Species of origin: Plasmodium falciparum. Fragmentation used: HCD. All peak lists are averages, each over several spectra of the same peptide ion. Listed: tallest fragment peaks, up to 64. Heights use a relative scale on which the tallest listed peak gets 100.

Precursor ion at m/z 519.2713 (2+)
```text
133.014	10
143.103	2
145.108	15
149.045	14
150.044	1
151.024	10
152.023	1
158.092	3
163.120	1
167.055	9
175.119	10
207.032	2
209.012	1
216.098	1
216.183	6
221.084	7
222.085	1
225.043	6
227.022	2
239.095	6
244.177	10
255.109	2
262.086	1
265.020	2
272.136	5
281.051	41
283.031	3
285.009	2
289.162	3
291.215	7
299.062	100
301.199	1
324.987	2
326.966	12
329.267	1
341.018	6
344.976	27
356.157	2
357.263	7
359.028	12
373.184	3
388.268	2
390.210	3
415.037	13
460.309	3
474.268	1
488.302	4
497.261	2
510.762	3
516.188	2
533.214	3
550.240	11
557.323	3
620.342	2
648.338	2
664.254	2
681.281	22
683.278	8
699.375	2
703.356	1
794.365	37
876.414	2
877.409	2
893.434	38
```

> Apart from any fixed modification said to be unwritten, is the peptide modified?
Yes. On the peptide: an iTRAQ 4-plex tag on the N-terminus and carbamidomethylation on C4.

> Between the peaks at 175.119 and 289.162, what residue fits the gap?
The difference is 114.043, which corresponds to asparagine (N), residue mass 114.043.

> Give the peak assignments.
- y1 +R, 175.119
- y2 +N, 289.162
- y3 +T, 390.210
- y4 +C(cam), 550.240
- y5 +M, 681.281
- y6 +I, 794.365
- b1 +(itraq4)-V, 244.177
- b2 +I, 357.263
- b3 +M, 488.302
- b4 +C(cam), 648.338
- y1-NH3, 158.092
- y2-NH3, 272.136
- y3-NH3, 373.184
- y4-NH3, 533.214
- y5-NH3, 664.254
- a1, 216.183
- a2, 329.267
- a3, 460.309
- a4, 620.342
- prec-NH3^2, 510.762
- intact tag, 145.108

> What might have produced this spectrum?
1) (itraq4)-VIMC(cam)TNR, 99%